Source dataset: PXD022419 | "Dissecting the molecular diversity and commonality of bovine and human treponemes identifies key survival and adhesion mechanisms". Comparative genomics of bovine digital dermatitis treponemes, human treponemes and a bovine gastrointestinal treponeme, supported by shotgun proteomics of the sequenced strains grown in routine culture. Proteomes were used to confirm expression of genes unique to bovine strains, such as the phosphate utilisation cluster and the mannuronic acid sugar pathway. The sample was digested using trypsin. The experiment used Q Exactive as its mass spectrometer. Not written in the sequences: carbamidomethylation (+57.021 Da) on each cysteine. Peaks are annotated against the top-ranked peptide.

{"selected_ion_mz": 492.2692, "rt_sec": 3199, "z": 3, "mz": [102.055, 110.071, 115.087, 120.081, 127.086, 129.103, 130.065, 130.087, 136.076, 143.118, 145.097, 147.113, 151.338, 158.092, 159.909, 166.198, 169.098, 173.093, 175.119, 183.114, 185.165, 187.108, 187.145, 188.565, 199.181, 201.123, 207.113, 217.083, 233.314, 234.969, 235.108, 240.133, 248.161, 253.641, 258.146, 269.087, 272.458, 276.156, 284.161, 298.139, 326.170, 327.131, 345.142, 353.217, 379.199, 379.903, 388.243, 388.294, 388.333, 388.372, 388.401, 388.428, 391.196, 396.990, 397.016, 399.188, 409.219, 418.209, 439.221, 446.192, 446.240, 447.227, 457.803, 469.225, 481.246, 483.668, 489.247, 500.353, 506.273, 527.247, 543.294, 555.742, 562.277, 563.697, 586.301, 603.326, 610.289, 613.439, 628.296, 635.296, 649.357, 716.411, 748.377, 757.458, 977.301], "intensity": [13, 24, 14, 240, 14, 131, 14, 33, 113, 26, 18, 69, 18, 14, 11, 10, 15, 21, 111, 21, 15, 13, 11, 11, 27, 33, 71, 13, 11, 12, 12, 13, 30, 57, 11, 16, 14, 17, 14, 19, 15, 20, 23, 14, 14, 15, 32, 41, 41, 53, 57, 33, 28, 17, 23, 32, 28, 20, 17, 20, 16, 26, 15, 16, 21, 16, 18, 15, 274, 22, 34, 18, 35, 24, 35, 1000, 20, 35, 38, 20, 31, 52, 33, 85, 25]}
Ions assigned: y(1) = 175.119, y(3) = 409.219, y(4) = 506.273, y(4)²⁺ = 253.641, y(5) = 603.326, y(6) = 716.411, b(2) = 173.093, b(4) = 345.142, b(5) = 446.192, y(1)-NH3 = 158.092, y(4)-NH3 = 489.247, y(5)-NH3 = 586.301, b(4)-H2O = 327.131, b(6)-H2O = 527.247, b(7)-H2O = 628.296, a(2) = 145.097, internal-PA = 169.098, internal-TV-H2O = 183.114, internal-TV = 201.123, internal-AY-CO = 207.113, internal-DT = 217.083, internal-AY = 235.108, immonium Y = 136.076
Interpretation: TAGDTVTLIPPAYR
Posterior probability: 99%
Modified residues: none; Chemical formula: C66H107N17O21; Monoisotopic mass: 1473.7827 Da; Explained intensity: 53%; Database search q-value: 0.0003; Observed mass: 1473.786 Da